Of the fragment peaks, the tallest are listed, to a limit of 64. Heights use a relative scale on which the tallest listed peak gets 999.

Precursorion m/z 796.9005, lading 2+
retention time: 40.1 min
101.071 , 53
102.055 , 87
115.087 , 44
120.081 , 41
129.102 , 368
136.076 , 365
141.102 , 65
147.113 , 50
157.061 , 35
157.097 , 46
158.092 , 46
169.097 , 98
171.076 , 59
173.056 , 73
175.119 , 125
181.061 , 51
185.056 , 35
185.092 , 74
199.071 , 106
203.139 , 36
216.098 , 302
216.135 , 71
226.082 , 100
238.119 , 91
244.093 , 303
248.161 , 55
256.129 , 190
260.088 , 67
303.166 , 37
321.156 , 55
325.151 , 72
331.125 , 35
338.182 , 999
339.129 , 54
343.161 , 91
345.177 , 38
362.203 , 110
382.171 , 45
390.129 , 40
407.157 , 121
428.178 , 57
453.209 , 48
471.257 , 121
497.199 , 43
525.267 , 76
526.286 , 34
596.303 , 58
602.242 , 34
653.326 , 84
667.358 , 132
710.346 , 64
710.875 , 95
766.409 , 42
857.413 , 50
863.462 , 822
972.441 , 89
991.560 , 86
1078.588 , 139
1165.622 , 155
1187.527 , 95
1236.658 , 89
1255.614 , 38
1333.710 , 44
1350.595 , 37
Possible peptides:
* GDSPASSKPISIDYR: 99%
Cleavages seen: 12 of 14 | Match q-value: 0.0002 | Species: Equus caballus | Stretches of unproven order: G1-D2, S11-I12
Marked peaks:
338.182: y2
863.462: y7
136.076: immonium Y
256.129: internal SPA
1165.622: y10
1078.588: y9
667.358: y12^2
175.119: y1
471.257: internal PASSK
169.097: internal PA
710.875: y13^2
238.119: internal SPA-H2O
343.161: internal SPAS
1236.658: y11
991.560: y8
653.326: y5
185.092: internal SP
173.056: b2
216.135: internal SK
260.088: b3
141.102: internal PA-CO
428.178: b5
321.156: y2-NH3
339.129: b4-H2O
453.209: y3
157.097: internal SP-CO
158.092: y1-NH3
1333.710: y12
497.199: b6-H2O
766.409: y6
1255.614: b13
303.166: internal SSK
526.286: internal PISID
602.242: b7
Further peaks fit a co-eluting peptide: NEYSQDFNAYNTK, charge 2, m/z 797.35; its peaks: y1 147.113, b2 244.093, y2 248.161, y3 362.203, b3 407.157, y4 525.267, y5 596.303, y6 710.346, y7 857.413, y8 972.441, y10 1187.527, y11 1350.595

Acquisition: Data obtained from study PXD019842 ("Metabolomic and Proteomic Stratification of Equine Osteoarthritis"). The sample was taken from Equus caballus. Recorded for this sample: material: synovial fluid; extract: ProteoMiner depleted. The proteins were cleaved with trypsin. Measurements were performed with Q Exactive as the instrument.